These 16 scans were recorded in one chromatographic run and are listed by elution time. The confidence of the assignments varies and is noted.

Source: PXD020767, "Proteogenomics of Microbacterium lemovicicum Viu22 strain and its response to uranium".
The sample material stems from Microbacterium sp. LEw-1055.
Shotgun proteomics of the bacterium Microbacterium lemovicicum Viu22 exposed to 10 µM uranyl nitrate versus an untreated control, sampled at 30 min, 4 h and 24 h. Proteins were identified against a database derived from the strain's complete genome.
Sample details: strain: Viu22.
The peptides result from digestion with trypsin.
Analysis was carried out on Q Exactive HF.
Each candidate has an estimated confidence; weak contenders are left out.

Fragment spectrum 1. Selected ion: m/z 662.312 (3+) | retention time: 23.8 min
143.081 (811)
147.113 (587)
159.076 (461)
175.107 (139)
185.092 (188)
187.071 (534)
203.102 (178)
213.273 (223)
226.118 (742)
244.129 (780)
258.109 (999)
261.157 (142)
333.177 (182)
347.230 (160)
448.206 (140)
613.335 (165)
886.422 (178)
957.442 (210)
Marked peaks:
143.081	b2
147.113	y1
159.076	int AS
187.071	int AD
244.129	int DK
258.109	b3
347.230	y3
613.335	y5
886.422	y8
957.442	b10
Ranking: {"AADAADKAQDAASDAHETVK": "90%"}
Matched intensity: 72%
Bond coverage: 7 of 19

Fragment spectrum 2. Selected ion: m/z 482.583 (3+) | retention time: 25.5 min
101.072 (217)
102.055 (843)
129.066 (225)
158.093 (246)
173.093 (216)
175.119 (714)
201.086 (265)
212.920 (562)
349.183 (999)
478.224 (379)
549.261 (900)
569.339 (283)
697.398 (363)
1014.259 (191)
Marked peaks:
101.072	int AG-CO
102.055	E immonium
129.066	int AG
158.093	y1-NH3
173.093	int AE-CO
175.119	y1
201.086	int AE
349.183	y3
478.224	y4
549.261	y5
569.339	b5
697.398	b7
Ranking: {"LRDAIAGAEAESSR": "90%"}
Matched intensity: 88%
Bond coverage: 6 of 13

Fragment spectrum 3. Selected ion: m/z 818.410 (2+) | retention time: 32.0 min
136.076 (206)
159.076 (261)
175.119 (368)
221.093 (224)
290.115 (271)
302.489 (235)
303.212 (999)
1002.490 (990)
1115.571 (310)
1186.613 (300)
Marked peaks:
136.076	Y immonium
159.076	int SA
175.119	y1
221.093	b2
290.115	b3-H2O
303.212	y2
1002.490	y9
1115.571	y10
1186.613	y11
Ranking: {"GYSAAAINGDVAQDKR": "90%"}
Matched intensity: 94%
Bond coverage: 6 of 15

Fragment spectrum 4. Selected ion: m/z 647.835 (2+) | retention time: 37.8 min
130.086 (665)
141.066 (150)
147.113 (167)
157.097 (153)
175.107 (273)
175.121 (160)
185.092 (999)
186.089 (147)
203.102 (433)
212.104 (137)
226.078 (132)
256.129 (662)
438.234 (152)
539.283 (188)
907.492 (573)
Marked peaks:
130.086	y1-NH3
147.113	y1
175.107	a2
185.092	b2-H2O
186.089	int AN
203.102	b2
212.104	int NP
256.129	b3-H2O
438.234	y4
539.283	y5
907.492	y9
Ranking: {"TTANPTGLTAGYK": "90%"}
Matched intensity: 88%
Bond coverage: 5 of 12

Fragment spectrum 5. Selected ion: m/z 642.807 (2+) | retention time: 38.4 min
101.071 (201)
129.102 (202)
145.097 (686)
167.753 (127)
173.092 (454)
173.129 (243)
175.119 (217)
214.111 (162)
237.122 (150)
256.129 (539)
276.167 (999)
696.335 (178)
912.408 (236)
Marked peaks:
145.097	a2
173.092	b2
175.119	y1
256.129	b3-H2O
276.167	y2
696.335	y6
912.408	y8
Ranking: {"TATVTDASFDTR": "90%"}
Matched intensity: 75%
Bond coverage: 5 of 11

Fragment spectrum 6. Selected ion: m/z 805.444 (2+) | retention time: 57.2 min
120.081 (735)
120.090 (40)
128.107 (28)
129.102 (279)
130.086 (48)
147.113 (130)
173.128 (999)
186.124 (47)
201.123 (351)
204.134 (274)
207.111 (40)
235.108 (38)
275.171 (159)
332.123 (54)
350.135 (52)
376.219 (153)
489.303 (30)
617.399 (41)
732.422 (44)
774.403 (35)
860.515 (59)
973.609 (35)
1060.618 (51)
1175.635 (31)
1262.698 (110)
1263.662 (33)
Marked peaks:
120.081	F immonium
129.102	y1-H2O
130.086	y1-NH3
147.113	y1
173.128	a2
186.124	y2-H2O
201.123	b2
204.134	y2
207.111	int FS-CO
235.108	int FS
275.171	y3
332.123	int FSD-H2O
350.135	int FSD
376.219	y4
489.303	y5
617.399	y6
732.422	y7
860.515	y8
973.609	y9
1262.698	y12
Ranking: {"SIFSDSIKDKLTAGK": "99%"}
Matched intensity: 94%
Bond coverage: 11 of 14

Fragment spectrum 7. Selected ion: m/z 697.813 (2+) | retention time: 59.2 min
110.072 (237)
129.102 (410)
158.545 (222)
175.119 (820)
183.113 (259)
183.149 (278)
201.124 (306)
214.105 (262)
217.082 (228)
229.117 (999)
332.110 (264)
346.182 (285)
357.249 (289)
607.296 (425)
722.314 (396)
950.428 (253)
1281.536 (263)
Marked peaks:
175.119	y1
201.124	a2
217.082	int DT
229.117	b2
332.110	int DTD
346.182	y3
607.296	y5
722.314	y6
950.428	y8
1281.536	y11
Ranking: {"LDTDDIDNFGNR": "99%"}
Matched intensity: 68%
Bond coverage: 7 of 11
Protein match: DNA-directed RNA polymerase subunit beta (rpoB, A0A2T7WJE0)

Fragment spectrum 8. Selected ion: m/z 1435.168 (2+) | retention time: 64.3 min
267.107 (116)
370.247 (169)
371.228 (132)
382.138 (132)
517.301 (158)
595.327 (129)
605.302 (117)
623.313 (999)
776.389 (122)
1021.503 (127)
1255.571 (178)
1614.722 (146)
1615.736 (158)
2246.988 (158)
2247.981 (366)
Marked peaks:
267.107	int EH
370.247	y3-H2O
371.228	y3-NH3
517.301	y4
605.302	b5-H2O
623.313	b5
776.389	y6
1021.503	b9
1614.722	b14
1615.736	b14 isotope
2246.988	y19
2247.981	y19 isotope
Ranking: {"IKDEHPEATTTEFDTYSQC(+57.02)VEQLK": "60%"}

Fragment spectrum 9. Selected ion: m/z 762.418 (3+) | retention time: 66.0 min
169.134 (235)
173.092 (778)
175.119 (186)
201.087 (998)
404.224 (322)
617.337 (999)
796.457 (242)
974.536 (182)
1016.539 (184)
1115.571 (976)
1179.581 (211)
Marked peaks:
173.092	int AE-CO
175.119	y1
201.087	int AE
617.337	y5
796.457	b7
974.536	y8
1115.571	b10
Ranking: {"RAEQVVLFGDPVTQKPTPFR": "90%"}
Matched intensity: 82%
Bond coverage: 5 of 19

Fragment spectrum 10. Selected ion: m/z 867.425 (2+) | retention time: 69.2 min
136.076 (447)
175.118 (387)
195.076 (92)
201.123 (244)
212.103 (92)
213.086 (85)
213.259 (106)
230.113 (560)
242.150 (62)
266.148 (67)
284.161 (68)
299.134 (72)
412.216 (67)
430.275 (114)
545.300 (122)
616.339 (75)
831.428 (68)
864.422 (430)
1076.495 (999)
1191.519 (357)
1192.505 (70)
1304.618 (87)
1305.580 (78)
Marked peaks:
175.118	y1
201.123	b2
212.103	int TQ-H2O
213.086	int DP
230.113	int TQ
242.150	int QI
284.161	b3-H2O
412.216	b4-H2O
545.300	y5
864.422	y8
1076.495	y10
1191.519	y11
1304.618	y12
Ranking: {"ISTQIDPDFGDEAAVR": "90%"}
Matched intensity: 75%
Bond coverage: 7 of 15

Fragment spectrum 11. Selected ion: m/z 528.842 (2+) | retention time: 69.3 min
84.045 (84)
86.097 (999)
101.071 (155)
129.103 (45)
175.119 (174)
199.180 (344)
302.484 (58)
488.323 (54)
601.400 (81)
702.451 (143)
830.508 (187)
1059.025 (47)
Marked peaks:
84.045	Q-NH3 immonium
86.097	L/I immonium
101.071	Q immonium
175.119	y1
199.180	a2
488.323	y4
601.400	y5
702.451	y6
830.508	y7
Ranking: {"LIQTLVTLR": "99%"}
Matched intensity: 94%
Bond coverage: 5 of 8

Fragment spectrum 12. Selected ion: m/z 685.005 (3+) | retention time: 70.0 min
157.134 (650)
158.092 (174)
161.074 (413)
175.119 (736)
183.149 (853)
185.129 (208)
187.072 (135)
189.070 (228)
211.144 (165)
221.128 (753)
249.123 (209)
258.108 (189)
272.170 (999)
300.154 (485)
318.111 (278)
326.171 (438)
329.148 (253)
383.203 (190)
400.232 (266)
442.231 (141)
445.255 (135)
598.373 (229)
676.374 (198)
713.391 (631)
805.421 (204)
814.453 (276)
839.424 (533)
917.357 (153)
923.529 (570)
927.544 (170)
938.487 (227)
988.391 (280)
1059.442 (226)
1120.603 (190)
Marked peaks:
158.092	y1-NH3
175.119	y1
258.108	int DAA
326.171	int PID
329.148	int DAAA
383.203	y4-NH3
400.232	y4
598.373	y6
713.391	y7
917.357	b8
923.529	y9
988.391	b9
1059.442	b10
Ranking: {"KGWDDEDAAAAPIDVVPGAR": "90%"}
Matched intensity: 37%
Bond coverage: 8 of 19

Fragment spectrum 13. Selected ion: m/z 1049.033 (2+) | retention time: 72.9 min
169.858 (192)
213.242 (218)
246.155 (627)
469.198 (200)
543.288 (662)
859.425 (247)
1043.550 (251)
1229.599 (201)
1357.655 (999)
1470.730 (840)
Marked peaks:
246.155	y2
543.288	y5
859.425	y9
1043.550	y11
1229.599	y13
1357.655	y15
1470.730	y16
Ranking: {"LGNDAGVIGAADLAGASTPAEAR": "90%"}
Matched intensity: 86%
Bond coverage: 7 of 22

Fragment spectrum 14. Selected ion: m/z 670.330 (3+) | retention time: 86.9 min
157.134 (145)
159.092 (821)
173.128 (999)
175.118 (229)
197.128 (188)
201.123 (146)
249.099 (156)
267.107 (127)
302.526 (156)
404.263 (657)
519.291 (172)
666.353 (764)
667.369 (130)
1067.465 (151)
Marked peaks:
159.092	W immonium
173.128	a2
175.118	y1
201.123	b2
249.099	int EH-H2O
267.107	int EH
404.263	y3
519.291	y4
666.353	y5
1067.465	b9
Ranking: {"SLWEHLDADYIFDKTR": "90%"}
Matched intensity: 87%
Bond coverage: 6 of 15

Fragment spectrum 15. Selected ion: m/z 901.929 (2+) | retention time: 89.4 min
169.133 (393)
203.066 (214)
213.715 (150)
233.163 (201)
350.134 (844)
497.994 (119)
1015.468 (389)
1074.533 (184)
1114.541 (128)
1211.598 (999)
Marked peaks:
203.066	b2
350.134	b3
1015.468	y8
1114.541	y9
1211.598	y10
Ranking: {"SDFLEPVGPSFWERH": "90%"}
Matched intensity: 71%
Bond coverage: 5 of 14

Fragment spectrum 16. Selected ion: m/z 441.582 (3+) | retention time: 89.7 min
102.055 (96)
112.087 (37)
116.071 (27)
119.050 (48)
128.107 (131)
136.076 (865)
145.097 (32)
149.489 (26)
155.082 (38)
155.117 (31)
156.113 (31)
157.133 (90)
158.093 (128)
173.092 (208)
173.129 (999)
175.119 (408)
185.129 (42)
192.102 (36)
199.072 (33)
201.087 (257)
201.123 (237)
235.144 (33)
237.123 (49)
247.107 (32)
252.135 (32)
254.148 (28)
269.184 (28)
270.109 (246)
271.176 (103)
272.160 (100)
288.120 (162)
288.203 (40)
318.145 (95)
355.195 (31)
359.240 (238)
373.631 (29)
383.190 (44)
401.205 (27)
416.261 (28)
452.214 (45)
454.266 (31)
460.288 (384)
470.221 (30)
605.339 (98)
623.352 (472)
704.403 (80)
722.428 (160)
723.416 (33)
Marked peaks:
102.055	E immonium
112.087	R-NH3 immonium
136.076	Y immonium
145.097	int TA-CO
155.082	int TA-H2O
157.133	int IA-CO
158.093	y1-NH3
173.092	int TA
173.129	a2
175.119	y1
185.129	int IA
201.087	int AE
201.123	b2
254.148	b3-H2O
270.109	int AES-H2O
271.176	y2-NH3
272.160	b3
288.120	int AES
288.203	y2
359.240	y3
383.190	b4-H2O
401.205	b4
460.288	y4
470.221	b5-H2O
605.339	y5-H2O
623.352	y5
704.403	y6-H2O
Ranking: {"SIAESIVYTALR": "99%"}
Matched intensity: 85%
Bond coverage: 8 of 11